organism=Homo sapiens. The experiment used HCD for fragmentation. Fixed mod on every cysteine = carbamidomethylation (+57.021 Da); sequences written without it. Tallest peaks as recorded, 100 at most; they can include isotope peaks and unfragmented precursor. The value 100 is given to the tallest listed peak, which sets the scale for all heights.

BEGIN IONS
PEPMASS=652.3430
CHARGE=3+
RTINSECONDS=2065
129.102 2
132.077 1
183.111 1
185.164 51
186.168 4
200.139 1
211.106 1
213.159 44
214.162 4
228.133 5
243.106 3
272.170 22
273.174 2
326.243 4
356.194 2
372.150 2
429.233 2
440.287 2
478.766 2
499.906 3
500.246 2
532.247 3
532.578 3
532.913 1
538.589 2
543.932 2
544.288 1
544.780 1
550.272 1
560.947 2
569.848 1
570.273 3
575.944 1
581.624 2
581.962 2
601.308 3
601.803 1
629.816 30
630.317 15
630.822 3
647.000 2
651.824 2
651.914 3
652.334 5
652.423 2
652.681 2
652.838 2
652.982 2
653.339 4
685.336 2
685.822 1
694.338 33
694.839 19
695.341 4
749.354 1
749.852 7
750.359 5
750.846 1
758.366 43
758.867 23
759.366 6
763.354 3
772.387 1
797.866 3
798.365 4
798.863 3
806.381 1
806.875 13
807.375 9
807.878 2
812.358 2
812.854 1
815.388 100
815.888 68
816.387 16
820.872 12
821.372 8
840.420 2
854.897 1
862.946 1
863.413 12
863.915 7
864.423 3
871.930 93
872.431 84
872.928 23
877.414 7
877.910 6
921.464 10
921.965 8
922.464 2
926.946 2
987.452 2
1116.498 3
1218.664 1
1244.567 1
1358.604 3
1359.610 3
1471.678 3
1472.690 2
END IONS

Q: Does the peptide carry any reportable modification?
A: No, nothing to report.

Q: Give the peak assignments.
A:
mz,ion
272.170,y2 +PR
429.233,y7^2
478.766,y8^2 +V
544.288,y9^2 +M
601.308,y10^2 +N
629.816,y11^2 +G
694.338,y12^2 +E
758.366,y13^2 +Q
815.388,y14^2 +N
543.932,y14^3
871.930,y15^2 +I
581.624,y15^3
921.464,y16^2 +V
213.159,b2 +LV
326.243,b3 +I
440.287,b4 +N
685.336,y12-H2O^2
685.822,y12-NH3^2
749.852,y13-NH3^2
806.381,y14-H2O^2
806.875,y14-NH3^2
863.413,y15-NH3^2
185.164,a2
200.139,internal-IN-CO
228.133,internal-IN
243.106,internal-NQ
356.194,internal-INQ
372.150,internal-NQE
186.168,a2 13C
214.162,b2 13C
273.174,y2 13C
581.962,y15^3 13C
630.317,y11^2 13C
630.822,y11^2 13C2
694.839,y12^2 13C
695.341,y12^2 13C2
750.359,y13-NH3^2 13C
758.867,y13^2 13C
759.366,y13^2 13C2
807.375,y14-NH3^2 13C
807.878,y14-NH3^2 13C2
815.888,y14^2 13C
816.387,y14^2 13C2
863.915,y15-NH3^2 13C
864.423,y15-NH3^2 13C2
872.431,y15^2 13C
872.928,y15^2 13C2
921.965,y16^2 13C
922.464,y16^2 13C2

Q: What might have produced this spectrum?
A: LVINQEGNMVTARQEPR, probability 99%